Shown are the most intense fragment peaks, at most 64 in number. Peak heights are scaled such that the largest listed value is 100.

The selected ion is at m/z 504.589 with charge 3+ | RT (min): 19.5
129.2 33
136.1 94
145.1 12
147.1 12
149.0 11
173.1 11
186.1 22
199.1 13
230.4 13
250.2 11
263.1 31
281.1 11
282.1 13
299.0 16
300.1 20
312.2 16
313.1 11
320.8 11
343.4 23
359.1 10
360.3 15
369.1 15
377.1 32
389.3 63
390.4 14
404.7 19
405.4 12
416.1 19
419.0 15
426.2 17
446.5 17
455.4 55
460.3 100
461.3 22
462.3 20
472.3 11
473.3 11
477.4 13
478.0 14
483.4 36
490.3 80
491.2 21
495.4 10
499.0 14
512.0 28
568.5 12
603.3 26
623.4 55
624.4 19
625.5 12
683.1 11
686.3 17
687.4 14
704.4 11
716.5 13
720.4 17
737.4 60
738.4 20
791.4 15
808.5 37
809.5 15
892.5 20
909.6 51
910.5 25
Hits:
* M[Oxidation]DNLITANYAGGKK (0.99)
Modified residues: oxidation on M1; Molecular formula: C64H106N18O22S; Intensity explained: 67%; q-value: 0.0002; Protein: Putative solute-binding component of ABC transporter (Ccel_1987, B8I3J2); Residues: 239-252; Taxon: Ruminiclostridium cellulolyticum; Observed mass: 1510.745 Da; Residues the ladder does not order: G11-K13
Ions assigned:
- y1-18, 129.2
- Y immonium, 136.1
- y1, 147.1
- b2, 263.1
- y6^2, 312.2
- b3-18, 359.1
- y7^2, 369.1
- b3, 377.1
- y4, 389.3
- y4 iso1, 390.4
- y8^2, 404.7
- y9^2, 455.4
- y5, 460.3
- y5 iso1, 461.3
- b4, 490.3
- b4 iso1, 491.2
- y10^2, 512.0
- y11^2, 568.5
- b5, 603.3
- y6, 623.4
- y6 iso1, 624.4
- y13^2, 683.1
- b6-18, 686.3
- b6, 704.4
- y7, 737.4
- y7 iso1, 738.4
- y8, 808.5
- y8 iso1, 809.5
- y9-17, 892.5
- y9, 909.6
- y9 iso1, 910.5

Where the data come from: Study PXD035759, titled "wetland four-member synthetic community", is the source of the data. The sample: organism: Ruminiclostridium cellulolyticum + Desulfovibrio vulgaris + Methanospirillum hungatei + Methanosaeta concilii; strain: H10 + Hildenborough + JF-1 + GP6; material: cells (quad-culture cell pellet); medium: modified VM medium with 10 g/L cellulose. Proteins were proteolysed with trypsin. How were the spectra acquired? On LTQ Orbitrap Elite, using HCD. Fragment masses are of low resolution, good to about 0.5 m/z.